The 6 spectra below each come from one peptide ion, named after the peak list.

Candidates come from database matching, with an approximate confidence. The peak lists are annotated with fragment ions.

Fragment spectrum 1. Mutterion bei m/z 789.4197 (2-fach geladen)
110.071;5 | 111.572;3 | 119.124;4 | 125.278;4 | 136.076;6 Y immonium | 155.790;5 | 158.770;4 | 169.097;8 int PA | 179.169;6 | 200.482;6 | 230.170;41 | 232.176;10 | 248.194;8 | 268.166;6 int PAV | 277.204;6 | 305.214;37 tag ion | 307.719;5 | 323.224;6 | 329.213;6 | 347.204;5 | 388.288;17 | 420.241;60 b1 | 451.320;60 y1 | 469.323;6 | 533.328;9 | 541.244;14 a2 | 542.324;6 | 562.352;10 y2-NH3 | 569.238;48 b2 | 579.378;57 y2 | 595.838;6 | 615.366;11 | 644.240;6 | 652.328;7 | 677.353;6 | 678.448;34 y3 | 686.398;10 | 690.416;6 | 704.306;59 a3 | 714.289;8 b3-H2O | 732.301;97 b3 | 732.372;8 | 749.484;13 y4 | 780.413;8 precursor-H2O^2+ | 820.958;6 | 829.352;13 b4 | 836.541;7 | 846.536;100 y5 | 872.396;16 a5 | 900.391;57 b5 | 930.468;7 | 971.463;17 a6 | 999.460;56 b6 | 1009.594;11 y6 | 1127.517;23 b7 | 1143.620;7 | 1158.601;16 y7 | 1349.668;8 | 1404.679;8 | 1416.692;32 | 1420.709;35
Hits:
1. [+304.2071]-DC[+45.9877]YPAVQK[+304.2071], probability 90%

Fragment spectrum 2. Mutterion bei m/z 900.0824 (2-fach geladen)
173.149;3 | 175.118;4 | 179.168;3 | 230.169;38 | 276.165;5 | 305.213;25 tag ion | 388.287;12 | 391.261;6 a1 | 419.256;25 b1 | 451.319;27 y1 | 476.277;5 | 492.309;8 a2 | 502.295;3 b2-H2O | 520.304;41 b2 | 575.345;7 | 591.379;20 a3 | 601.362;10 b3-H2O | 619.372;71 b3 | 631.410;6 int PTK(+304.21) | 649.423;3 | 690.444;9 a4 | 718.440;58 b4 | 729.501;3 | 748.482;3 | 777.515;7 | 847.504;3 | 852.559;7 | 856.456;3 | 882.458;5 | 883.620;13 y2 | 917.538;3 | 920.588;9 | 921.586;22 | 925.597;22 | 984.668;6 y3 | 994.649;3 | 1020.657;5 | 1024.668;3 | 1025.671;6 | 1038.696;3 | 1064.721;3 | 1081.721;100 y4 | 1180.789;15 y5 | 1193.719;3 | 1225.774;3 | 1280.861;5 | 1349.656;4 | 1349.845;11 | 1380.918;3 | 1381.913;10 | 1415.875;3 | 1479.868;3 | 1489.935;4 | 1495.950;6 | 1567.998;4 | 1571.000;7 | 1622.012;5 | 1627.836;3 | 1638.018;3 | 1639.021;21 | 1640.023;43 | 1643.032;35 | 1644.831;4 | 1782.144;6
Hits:
1. (+304.21)-NTVVPTK(+304.21)K(+304.21), probability 99%
Mods: a TMTpro tag on the N-terminus, a TMTpro tag on K7 and a TMTpro tag on K8
Chemical formula: C63[13C]21H146N14[15N]6O21
Monoisotopic mass: 1798.1498 Da
Bond coverage: 7 of 7

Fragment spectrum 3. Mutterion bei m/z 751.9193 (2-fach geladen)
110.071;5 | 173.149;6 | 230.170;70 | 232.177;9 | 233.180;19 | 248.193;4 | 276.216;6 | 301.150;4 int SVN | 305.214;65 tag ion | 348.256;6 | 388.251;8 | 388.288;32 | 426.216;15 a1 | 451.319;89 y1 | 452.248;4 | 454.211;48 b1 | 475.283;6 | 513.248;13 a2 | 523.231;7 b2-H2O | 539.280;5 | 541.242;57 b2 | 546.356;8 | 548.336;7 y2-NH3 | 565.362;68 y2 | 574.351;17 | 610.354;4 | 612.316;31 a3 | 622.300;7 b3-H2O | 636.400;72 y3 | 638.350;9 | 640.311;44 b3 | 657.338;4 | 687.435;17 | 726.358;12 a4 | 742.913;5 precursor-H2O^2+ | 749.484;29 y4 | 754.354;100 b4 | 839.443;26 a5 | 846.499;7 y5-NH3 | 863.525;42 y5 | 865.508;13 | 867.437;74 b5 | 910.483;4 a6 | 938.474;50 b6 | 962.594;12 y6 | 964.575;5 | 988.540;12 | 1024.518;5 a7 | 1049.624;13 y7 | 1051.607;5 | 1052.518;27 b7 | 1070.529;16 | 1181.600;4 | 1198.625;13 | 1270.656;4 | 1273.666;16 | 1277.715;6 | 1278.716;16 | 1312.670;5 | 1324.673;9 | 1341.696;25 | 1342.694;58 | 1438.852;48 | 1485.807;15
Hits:
1. [+304.2071]-C[+45.9877]SVNLANK[+304.2071], probability 90%

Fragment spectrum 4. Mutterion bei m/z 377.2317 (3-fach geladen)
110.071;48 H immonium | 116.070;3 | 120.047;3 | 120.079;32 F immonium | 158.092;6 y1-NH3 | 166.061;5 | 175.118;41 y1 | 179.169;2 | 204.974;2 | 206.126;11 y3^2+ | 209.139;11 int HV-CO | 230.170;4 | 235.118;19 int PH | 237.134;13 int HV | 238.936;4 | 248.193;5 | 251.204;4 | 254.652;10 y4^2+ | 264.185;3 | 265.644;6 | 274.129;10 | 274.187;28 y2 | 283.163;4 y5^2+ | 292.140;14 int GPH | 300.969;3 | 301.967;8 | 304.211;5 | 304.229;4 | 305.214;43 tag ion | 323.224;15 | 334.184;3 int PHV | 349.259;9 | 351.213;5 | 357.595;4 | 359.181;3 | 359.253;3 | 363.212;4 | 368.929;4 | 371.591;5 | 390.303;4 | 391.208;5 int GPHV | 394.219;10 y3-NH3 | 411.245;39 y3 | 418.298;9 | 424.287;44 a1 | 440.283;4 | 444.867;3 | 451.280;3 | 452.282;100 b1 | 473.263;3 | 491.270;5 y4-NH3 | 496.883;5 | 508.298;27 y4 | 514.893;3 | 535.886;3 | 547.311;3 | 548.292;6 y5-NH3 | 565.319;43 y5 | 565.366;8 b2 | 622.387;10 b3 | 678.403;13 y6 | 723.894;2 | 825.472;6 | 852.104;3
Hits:
1. (+304.21)-FIGPHVR, probability 99%
Mods: a TMTpro tag on the N-terminus
Chemical formula: C47[13C]7H85N13[15N]2O11
Monoisotopic mass: 1128.6729 Da
Bond coverage: 6 of 6

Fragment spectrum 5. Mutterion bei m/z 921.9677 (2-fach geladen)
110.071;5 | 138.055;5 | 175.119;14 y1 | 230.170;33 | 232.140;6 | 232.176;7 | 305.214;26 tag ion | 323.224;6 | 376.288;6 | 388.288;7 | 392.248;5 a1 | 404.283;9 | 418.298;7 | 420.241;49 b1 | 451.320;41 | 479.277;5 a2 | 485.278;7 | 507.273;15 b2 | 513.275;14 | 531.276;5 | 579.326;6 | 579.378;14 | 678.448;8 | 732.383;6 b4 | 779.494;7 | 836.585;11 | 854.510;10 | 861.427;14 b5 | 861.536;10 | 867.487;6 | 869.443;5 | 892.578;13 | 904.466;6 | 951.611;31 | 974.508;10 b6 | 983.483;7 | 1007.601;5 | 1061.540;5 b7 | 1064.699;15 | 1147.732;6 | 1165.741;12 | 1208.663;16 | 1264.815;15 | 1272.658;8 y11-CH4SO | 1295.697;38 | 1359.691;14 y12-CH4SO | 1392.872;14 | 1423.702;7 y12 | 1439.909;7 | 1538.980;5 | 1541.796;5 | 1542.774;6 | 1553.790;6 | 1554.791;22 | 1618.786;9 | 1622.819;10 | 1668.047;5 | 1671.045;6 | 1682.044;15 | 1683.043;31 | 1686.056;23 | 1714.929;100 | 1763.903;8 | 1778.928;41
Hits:
1. (+304.21)-DSPQELSM(+15.99)TVIM(+15.99)R, probability 90%
Mods: a TMTpro tag on the N-terminus, oxidation on M8 and oxidation on M12
Chemical formula: C70[13C]7H132N18[15N]2O27S2
Monoisotopic mass: 1841.9188 Da
Bond coverage: 7 of 12

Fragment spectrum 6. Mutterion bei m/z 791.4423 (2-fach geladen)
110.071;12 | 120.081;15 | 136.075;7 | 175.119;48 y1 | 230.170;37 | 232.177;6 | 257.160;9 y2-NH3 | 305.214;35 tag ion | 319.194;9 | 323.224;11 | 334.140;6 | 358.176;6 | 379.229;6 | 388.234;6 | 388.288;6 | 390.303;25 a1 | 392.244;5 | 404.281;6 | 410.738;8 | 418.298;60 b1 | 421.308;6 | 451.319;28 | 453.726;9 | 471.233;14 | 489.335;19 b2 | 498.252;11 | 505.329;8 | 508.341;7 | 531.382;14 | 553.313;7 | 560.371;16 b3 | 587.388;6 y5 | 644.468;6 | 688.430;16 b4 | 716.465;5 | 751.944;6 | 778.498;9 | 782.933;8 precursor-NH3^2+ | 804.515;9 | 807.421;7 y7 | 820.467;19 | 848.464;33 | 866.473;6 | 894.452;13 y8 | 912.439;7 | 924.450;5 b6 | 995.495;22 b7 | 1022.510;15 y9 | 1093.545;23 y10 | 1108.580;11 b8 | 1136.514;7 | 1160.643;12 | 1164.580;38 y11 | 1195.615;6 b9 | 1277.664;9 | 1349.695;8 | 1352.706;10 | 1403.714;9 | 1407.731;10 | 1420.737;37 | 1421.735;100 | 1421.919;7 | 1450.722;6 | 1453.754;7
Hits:
1. [+304.2071]-LAAQSC[+45.9877]ALSLVR, probability 90%

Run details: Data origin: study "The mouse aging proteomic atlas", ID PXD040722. Taxonomy: Mus musculus. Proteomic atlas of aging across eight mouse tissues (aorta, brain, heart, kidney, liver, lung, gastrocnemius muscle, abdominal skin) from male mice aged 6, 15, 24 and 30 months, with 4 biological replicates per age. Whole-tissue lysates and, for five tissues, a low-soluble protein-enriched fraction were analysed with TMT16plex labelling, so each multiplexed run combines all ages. Digested with trypsin. The peptides were measured on Orbitrap Fusion Lumos.